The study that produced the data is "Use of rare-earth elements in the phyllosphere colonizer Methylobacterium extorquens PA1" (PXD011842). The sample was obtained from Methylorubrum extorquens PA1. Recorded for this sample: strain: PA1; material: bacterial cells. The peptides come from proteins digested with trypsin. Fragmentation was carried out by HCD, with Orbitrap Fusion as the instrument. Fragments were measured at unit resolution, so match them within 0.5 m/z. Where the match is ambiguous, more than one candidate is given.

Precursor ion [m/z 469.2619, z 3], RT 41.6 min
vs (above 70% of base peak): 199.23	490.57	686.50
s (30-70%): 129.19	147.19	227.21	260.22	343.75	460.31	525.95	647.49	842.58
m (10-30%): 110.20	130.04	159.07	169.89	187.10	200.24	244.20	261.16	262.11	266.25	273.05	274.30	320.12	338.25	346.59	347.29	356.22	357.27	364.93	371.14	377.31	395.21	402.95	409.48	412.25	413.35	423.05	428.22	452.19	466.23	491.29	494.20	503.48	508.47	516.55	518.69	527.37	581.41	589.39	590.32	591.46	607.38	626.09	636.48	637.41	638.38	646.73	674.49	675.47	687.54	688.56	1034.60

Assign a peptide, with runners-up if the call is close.
LLEAHGVPEAELK
How sure: almost certain

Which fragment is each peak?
[(110.20, "imm. H"), (129.19, "y1-H2O"), (147.19, "y1"), (199.23, "a2"), (227.21, "b2"), (260.22, "y2"), (338.25, "b3-H2O"), (343.75, "y6++"), (356.22, "b3"), (409.48, "b8++"), (460.31, "y4"), (490.57, "y9++"), (525.95, "y10++"), (589.39, "y5"), (590.32, "y11++"), (686.50, "y6"), (687.54, "y6 13C"), (842.58, "y8")]

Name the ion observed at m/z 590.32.
The ion y11++ accounts for m/z 590.32: the last 11 residues (EAHGVPEAELK), charge 2+.

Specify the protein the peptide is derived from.
Pyruvate dehydrogenase E1 component subunit alpha (pdhA, A0AAX3W968), residues 299 to 311.

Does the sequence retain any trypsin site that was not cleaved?
The peptide contains none.

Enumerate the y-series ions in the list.
y1, y2, y4, y5, y6, y8, y9, y10 and y11.